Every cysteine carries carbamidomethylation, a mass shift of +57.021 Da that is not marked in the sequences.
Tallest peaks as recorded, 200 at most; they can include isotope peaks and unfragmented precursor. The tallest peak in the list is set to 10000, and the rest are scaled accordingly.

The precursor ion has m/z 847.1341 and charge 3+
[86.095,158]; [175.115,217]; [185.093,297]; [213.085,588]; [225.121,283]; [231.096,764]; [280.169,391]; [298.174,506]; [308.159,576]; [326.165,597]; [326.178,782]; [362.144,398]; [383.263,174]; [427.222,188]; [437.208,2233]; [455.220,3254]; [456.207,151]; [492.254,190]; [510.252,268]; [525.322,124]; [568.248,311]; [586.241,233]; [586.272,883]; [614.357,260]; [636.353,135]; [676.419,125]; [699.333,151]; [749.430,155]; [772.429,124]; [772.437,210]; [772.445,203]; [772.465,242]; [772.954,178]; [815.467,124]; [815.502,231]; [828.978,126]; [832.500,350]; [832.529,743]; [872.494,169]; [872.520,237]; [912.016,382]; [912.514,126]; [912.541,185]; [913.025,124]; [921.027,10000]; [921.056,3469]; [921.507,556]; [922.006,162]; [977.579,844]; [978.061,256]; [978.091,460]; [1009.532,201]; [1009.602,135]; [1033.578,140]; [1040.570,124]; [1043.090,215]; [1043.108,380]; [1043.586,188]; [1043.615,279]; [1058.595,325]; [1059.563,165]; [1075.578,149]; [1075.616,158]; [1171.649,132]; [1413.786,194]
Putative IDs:
* [Gln->pyro-Glu]-QLTEMLPSILNQLGADSLTSLRR - fairly high
Molecular formula: C109H187N31O36S | Calculated monoisotopic mass: 2538.3476 Da | Matched intensity: 58% | Bonds covered: 9 of 22 | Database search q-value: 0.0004 | Species: Homo sapiens | Measured neutral mass: 2538.380 Da | Order not shown by the fragments: Q1-L2, M5-L6, L10-L13, G14-D16, S17-R23
Peak annotations:
  921.027 y17^2+
  455.220 b4
  437.208 b4-H2O
  231.096 int. TE
  326.165 b3
  308.159 b3-H2O
  298.174 a3
  912.016 y17-H2O^2+
  832.500 y7
  568.248 b5-H2O
  185.093 int. PS
  225.121 b2
  1043.090 y19^2+
  427.222 a4
  1043.586 y19^2+ M+1
  872.494 y16^2+
  86.095 L/I immonium
  699.333 b6
  1075.578 y10
  1171.649 y11-NH3
  912.514 y17-H2O^2+ M+1
  828.978 y15^2+
  772.429 y14^2+
  815.467 y7-NH3

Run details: Material from Homo sapiens was analysed. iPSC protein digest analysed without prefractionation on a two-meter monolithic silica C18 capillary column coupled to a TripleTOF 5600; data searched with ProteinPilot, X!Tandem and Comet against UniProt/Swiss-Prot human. Experimental condition: strain: 414C2 induced pluripotent stem cell line; material: cells. Proteolysis was carried out with trypsin. Note that the instrument was TripleTOF 5600.